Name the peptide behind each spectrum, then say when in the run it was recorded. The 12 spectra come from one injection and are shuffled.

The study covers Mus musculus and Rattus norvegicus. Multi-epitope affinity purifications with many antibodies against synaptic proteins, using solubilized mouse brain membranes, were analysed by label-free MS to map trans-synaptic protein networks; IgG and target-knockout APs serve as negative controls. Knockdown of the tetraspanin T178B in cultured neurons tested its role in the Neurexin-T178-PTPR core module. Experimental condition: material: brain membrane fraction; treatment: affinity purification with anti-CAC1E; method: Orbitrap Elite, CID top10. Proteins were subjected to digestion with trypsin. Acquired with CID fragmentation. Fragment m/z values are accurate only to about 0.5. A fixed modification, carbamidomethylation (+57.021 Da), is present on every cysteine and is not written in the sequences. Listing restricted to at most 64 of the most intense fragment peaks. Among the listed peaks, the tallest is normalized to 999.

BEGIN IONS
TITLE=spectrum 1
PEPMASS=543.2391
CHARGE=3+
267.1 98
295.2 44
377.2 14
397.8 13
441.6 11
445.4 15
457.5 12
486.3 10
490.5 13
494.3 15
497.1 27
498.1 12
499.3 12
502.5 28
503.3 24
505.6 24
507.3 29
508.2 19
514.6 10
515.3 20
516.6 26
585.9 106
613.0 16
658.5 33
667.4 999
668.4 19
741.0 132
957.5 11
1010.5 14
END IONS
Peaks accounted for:
  267.1 a(2)
  295.2 b(2)
  505.6 y(9)^2+
  585.9 y(10)^2+
  658.5 y(11)-H2O^2+
  667.4 y(11)^2+
  741.0 y(12)^2+
Peptide matches:
* FFYCTDSSKDTEK (confidence 0.99)
tR = 34.0 min

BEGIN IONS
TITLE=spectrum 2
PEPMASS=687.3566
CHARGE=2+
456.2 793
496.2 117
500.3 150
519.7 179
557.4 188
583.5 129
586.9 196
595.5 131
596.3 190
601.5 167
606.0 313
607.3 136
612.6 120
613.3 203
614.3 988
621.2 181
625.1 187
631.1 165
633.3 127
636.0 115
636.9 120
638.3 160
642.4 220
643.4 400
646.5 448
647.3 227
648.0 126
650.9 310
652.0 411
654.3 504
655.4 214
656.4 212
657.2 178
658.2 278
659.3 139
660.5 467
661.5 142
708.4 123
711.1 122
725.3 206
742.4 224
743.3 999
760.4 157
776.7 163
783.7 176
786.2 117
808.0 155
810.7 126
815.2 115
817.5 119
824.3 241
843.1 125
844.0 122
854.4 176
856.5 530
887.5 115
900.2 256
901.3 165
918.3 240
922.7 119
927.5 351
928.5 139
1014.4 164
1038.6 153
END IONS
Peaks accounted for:
  456.2 y(4)
  557.4 y(5)
  586.9 y(12)^2+
  596.3 y(6)-H2O
  614.3 y(6)
  725.3 y(7)-H2O
  743.3 y(7)
  760.4 b(8)
  856.5 y(8)
  918.3 b(10)
  927.5 y(9)
  928.5 y(9) isotope
  1014.4 y(10)
Peptide matches:
* NSGTSALEGTPLAR (confidence 0.99)
tR = 41.9 min

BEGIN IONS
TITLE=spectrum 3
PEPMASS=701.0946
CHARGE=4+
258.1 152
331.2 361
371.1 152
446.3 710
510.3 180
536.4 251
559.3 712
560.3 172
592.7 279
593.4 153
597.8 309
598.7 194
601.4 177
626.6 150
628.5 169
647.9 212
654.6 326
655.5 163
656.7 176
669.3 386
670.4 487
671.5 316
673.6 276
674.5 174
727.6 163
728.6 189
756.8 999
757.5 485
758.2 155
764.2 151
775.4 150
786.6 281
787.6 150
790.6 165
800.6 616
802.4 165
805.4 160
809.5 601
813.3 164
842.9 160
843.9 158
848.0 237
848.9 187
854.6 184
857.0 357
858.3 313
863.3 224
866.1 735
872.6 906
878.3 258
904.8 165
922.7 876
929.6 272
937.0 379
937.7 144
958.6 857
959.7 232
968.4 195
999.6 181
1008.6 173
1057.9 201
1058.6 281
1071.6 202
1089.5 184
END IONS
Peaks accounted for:
  258.1 b(3)
  331.2 y(3)
  371.1 b(4)
  446.3 y(4)
  536.4 y(10)^2+
  559.3 y(5)
  560.3 y(5) isotope
  601.4 b(6)
  628.5 y(12)^2+
  756.8 y(14)^2+
  786.6 y(7)
  787.6 y(7) isotope
  800.6 y(15)^2+
  809.5 b(16)^2+
  857.0 b(17)-H2O^2+
  858.3 b(8)
  866.1 b(17)^2+
  872.6 y(17)^2+
  922.7 b(18)^2+
  929.6 b(9)
  937.0 y(18)^2+
  958.6 y(9)
  959.7 y(9) isotope
  999.6 b(20)-H2O^2+
  1008.6 b(20)^2+
  1057.9 b(21)^2+
  1058.6 b(10)
  1071.6 y(10)
Peptide matches:
* DAALTEQEAEGSSEQALLGDVQLDVGR (confidence 0.99)
tR = 67.8 min

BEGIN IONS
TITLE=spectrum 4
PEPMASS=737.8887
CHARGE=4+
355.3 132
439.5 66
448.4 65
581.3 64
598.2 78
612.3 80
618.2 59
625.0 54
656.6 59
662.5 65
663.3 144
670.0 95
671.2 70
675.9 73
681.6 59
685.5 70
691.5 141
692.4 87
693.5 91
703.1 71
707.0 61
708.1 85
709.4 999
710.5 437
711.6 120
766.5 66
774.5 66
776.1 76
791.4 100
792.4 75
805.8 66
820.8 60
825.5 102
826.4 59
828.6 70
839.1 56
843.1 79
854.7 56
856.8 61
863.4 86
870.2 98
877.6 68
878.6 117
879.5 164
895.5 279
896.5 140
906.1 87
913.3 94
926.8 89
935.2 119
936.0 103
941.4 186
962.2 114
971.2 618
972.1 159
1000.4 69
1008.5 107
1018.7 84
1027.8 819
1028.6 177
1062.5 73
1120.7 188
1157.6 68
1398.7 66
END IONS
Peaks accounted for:
  355.3 y(6)^2+
  448.4 y(7)^2+
  598.2 y(15)^3+
  612.3 y(5)
  709.4 y(6)
  710.5 y(6) isotope
  776.1 y(13)^2+
  825.5 b(22)^3+ or y(21)-H2O^3+
  828.6 b(15)^2+
  863.4 b(23)^3+
  870.2 b(16)-H2O^2+
  895.5 y(7)
  935.2 b(25)^3+ or b(17)^2+
  941.4 b(9)
  962.2 b(18)-H2O^2+
  971.2 b(18)^2+
  1000.4 a(10)
  1008.5 y(8)
  1018.7 b(19)-H2O^2+
  1027.8 b(19)^2+
  1120.7 b(20)^2+
  1157.6 b(11)
  1398.7 b(13)
Peptide matches:
* GGADRQQLDSELQKETLAIWPHLSQK (confidence 0.99)
tR = 63.9 min

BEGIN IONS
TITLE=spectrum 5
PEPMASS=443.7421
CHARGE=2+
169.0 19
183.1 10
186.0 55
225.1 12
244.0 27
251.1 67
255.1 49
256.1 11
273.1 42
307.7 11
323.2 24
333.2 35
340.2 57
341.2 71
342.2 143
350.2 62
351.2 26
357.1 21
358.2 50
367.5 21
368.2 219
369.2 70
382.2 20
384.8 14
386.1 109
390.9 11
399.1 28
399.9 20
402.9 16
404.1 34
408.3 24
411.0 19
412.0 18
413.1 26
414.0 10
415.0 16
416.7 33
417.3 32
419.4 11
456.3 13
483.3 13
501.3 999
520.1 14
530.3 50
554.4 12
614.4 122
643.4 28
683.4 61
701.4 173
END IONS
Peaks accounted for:
  186.0 b(2)
  251.1 y(5)^2+
  255.1 b(3)-H2O
  273.1 b(3)
  333.2 y(3)
  342.2 y(7)-H2O^2+
  358.2 a(4)
  368.2 b(4)-H2O
  386.1 b(4)
  404.1 y(4)
  408.3 y(8)^2+
  501.3 y(5)
  614.4 y(6)
  683.4 y(7)-H2O
  701.4 y(7)
Peptide matches:
* ANSLPAGTR (confidence 0.99)
tR = 20.4 min

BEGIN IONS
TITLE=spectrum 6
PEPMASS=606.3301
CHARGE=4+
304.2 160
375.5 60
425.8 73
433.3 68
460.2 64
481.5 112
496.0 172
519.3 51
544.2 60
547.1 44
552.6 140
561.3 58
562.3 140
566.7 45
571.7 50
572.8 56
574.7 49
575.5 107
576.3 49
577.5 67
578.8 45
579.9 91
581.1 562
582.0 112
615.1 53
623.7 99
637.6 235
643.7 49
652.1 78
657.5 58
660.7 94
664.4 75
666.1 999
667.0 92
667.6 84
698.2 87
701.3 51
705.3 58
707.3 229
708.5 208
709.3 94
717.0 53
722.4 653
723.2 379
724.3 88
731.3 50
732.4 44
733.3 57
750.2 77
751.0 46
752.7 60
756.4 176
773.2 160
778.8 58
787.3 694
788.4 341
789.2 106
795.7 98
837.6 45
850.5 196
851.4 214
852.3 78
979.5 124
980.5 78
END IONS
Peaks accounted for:
  304.2 y(2)
  433.3 y(3)
  496.0 b(9)^2+
  552.6 b(10)^2+
  562.3 y(4)
  575.5 y(9)^2+
  581.1 b(11)^2+
  637.6 b(12)^2+
  660.7 y(11)^2+
  666.1 b(13)^2+
  705.3 y(5)-NH3
  707.3 b(19)^3+
  717.0 y(12)^2+
  722.4 y(5)
  723.2 y(5) isotope
  752.7 y(13)^2+
  756.4 y(20)^3+
  787.3 b(15)^2+
  837.6 y(15)^2+
  850.5 y(6)
  851.4 b(16)^2+
  979.5 y(7)
  980.5 y(7) isotope
Peptide matches:
* RPRPIEGLALGLGLEKCEEER (confidence 0.99)
tR = 53.5 min

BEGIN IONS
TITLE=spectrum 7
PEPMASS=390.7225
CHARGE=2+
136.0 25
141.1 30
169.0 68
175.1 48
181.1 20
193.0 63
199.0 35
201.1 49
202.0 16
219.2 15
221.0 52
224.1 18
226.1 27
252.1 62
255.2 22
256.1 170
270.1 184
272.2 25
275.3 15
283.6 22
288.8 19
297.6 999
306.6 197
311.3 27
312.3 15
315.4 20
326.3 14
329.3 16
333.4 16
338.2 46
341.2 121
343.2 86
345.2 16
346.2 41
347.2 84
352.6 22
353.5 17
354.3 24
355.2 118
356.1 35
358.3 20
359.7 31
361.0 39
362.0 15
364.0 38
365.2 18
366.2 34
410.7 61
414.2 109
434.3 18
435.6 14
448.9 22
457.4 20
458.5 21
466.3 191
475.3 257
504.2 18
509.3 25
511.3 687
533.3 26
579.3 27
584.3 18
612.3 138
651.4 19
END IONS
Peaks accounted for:
  141.1 a(2)
  169.0 b(2)
  175.1 y(1)
  252.1 b(3)-H2O
  255.2 y(2)-NH3
  256.1 y(5)^2+
  270.1 b(3)
  272.2 y(2)
  297.6 y(6)-H2O^2+
  306.6 y(6)^2+
  343.2 y(3)
  355.2 y(7)^2+
  414.2 y(4)
  509.3 b(6)
  511.3 y(5)
  612.3 y(6)
Peptide matches:
* APTPAAPR (confidence 0.99)
tR = 19.0 min

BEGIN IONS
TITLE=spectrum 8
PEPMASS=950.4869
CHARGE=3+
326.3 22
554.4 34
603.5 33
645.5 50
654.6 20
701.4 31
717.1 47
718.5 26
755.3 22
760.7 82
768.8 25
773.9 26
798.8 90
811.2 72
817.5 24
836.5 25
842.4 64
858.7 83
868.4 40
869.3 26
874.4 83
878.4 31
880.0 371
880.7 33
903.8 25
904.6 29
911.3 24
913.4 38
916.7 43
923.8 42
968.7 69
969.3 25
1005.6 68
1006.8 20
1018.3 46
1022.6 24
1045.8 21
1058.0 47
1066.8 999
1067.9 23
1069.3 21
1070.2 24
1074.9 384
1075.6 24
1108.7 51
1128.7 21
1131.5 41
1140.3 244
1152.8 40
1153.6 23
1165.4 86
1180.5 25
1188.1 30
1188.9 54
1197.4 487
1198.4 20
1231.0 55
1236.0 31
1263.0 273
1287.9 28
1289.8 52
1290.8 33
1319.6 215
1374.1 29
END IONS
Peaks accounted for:
  326.3 b(3)
  554.4 b(5)-NH3
  603.5 y(5)
  701.4 b(6)-NH3
  718.5 b(6)
  760.7 y(20)^3+
  798.8 y(21)^3+
  811.2 y(14)^2+
  817.5 y(7)
  868.4 y(15)^2+
  880.0 y(23)^3+
  904.6 y(8)
  1005.6 y(9)
  1006.8 y(9) isotope
  1066.8 y(19)^2+
  1140.3 y(20)^2+
  1152.8 y(10)
  1153.6 y(10) isotope
  1197.4 y(21)^2+
  1263.0 y(22)^2+
  1289.8 y(11)
  1290.8 y(11) isotope
  1319.6 y(23)^2+
Peptide matches:
* LVLMNM(ox)PVAEDMTVHFTSTLMALIR (confidence 0.95)
tR = 74.5 min

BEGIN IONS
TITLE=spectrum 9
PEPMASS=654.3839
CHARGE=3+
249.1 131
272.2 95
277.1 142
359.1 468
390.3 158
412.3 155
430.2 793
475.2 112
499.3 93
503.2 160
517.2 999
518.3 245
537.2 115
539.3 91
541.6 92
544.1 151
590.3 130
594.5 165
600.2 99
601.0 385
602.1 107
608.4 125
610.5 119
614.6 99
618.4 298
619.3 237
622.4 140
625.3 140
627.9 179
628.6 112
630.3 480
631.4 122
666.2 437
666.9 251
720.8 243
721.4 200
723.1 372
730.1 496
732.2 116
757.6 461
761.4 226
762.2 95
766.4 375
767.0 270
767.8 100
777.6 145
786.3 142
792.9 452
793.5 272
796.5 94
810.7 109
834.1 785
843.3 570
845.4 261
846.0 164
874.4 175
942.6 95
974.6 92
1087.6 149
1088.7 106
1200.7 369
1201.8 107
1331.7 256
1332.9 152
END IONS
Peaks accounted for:
  249.1 a(2)
  272.2 y(2)
  277.1 b(2)
  359.1 y(3)
  390.3 b(3)
  430.2 y(4)
  499.3 y(5)-H2O
  503.2 b(4)
  517.2 y(5)
  518.3 y(5) isotope
  601.0 b(10)^2+
  622.4 a(5)
  630.3 y(6)
  631.4 y(6) isotope
  666.2 b(11)^2+
  723.1 b(12)^2+
  730.1 y(13)^2+
  757.6 b(13)-H2O^2+
  761.4 y(7)
  766.4 b(13)^2+
  777.6 y(14)-H2O^2+
  786.3 y(14)^2+
  792.9 b(14)-H2O^2+
  834.1 y(15)-H2O^2+
  843.3 y(15)^2+
  845.4 b(15)^2+
  874.4 y(8)
  974.6 b(8)
  1087.6 b(9)
  1088.7 b(9) isotope
  1200.7 b(10)
  1201.8 b(10) isotope
  1331.7 b(11)
  1332.9 b(11) isotope
Peptide matches:
* YLLLFPNLLLMLSASPR (confidence 0.99)
tR = 75.4 min

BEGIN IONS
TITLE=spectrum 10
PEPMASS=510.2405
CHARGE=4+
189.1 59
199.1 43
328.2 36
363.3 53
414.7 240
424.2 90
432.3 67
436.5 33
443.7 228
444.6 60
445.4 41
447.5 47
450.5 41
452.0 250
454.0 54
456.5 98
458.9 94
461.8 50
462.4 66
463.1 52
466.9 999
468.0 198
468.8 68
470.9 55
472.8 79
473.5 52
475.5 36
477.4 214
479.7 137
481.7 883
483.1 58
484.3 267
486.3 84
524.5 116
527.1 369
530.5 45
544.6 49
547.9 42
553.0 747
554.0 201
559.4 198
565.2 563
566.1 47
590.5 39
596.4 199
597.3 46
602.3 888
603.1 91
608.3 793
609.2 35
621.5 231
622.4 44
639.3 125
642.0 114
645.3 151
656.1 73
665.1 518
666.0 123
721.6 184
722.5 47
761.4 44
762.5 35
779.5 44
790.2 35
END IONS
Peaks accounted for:
  189.1 a(2)
  199.1 b(2)-H2O
  328.2 b(3)-H2O
  363.3 y(3)
  414.7 y(11)^3+
  443.7 y(12)^3+
  462.4 y(4)
  466.9 y(8)^2+
  481.7 y(13)^3+
  524.5 y(9)^2+
  527.1 y(14)^3+
  553.0 y(10)^2+
  565.2 y(15)^3+
  608.3 y(16)^3+
  621.5 y(11)^2+
  642.0 y(17)^3+
  665.1 y(12)^2+
  721.6 y(13)^2+
Peptide matches:
* DTENHISHGDGRQEVTSR (confidence 0.99)
tR = 20.1 min

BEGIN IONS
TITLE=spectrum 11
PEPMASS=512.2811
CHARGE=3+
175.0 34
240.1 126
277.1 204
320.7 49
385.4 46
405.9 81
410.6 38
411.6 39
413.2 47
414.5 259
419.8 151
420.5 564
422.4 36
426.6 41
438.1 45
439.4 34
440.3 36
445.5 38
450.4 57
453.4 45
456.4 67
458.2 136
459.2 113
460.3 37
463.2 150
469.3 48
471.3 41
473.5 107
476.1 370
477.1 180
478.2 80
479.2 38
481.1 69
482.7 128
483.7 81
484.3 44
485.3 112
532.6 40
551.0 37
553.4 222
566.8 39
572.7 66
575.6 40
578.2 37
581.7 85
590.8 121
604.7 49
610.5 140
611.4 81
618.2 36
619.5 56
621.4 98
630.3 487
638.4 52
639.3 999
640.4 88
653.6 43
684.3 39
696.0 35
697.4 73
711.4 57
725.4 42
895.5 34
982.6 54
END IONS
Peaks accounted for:
  175.0 y(1)
  240.1 b(3)-H2O
  277.1 y(5)^2+
  385.4 y(3)
  419.8 y(8)^2+
  456.4 y(4)
  463.2 y(9)^2+
  482.7 b(11)-H2O^2+
  553.4 y(5)
  590.8 y(12)^2+
  610.5 b(7)
  630.3 y(13)-H2O^2+
  639.3 y(13)^2+
  696.0 y(14)^2+
  697.4 b(8)
  895.5 b(10)
  982.6 b(11)
Peptide matches:
* GSLPPASSPTSPALPR (confidence 0.99)
tR = 41.4 min

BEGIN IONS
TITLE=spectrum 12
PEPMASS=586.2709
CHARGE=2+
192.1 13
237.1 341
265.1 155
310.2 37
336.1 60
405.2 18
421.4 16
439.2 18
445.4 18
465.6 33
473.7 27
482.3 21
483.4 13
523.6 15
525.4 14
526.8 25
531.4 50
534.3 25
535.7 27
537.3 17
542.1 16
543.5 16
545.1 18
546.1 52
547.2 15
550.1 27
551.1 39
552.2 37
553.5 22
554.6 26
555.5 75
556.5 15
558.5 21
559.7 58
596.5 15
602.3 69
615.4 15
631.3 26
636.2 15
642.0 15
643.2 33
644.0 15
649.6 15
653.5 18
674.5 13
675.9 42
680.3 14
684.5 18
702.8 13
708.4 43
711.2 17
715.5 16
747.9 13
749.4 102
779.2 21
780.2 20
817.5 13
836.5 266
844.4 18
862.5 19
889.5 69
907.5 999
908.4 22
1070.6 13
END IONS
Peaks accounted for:
  237.1 a(2)
  265.1 b(2)
  310.2 y(2)
  336.1 b(3)
  526.8 y(8)-H2O^2+
  535.7 y(8)^2+
  602.3 y(4)
  749.4 y(5)
  836.5 y(6)
  889.5 y(7)-H2O
  907.5 y(7)
  908.4 y(7) isotope
Peptide matches:
* TYASFYEYK (confidence 0.99)
tR = 43.9 min